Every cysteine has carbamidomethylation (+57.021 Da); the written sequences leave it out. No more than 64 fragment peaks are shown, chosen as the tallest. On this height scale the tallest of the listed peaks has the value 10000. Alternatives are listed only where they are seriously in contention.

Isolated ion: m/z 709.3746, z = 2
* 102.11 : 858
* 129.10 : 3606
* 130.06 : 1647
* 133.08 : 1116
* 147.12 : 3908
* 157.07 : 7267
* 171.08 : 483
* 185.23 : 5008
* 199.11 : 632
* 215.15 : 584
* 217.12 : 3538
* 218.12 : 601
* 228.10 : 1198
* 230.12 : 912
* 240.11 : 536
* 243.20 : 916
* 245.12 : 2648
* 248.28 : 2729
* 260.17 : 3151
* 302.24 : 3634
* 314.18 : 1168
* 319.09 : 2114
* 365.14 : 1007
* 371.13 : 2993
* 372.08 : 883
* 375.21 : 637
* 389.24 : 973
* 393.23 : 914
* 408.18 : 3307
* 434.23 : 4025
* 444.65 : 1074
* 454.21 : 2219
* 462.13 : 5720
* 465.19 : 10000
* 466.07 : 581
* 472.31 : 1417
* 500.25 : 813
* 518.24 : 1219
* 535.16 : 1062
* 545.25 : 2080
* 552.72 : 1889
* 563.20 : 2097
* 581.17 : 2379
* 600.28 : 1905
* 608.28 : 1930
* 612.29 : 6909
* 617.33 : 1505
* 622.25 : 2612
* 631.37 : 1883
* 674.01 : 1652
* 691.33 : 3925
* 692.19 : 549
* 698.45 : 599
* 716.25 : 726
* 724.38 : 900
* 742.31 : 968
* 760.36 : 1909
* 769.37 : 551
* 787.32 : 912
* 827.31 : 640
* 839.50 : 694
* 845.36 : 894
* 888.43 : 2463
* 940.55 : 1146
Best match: ALESEKELEELK
Match probability: 99%
Also possible: none close
Precursor mass error: -0.1 ppm; Bond coverage: 10 of 11; Order taken from the database: S4-E5
Ion assignments: y1-H2O (129.10); y1 (147.12); a2 (157.07); b2 (185.23); y2 (260.17); b3 (314.18); y3 (389.24); y7^2+ (444.65); y4-H2O or y8-H2O^2+ (500.25); y4 (518.24); y9^2+ (552.72); y10^2+ (617.33); y5 (631.37); y11^2+ (674.01); y6 (760.36); b7-H2O (769.37); b7 (787.32); y7 (888.43)

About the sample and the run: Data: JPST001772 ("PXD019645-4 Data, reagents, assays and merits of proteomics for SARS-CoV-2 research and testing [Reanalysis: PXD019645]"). Proteins were proteolysed with trypsin. Spectrometer: Orbitrap Fusion Lumos. Fragment m/z values are accurate only to about 0.5.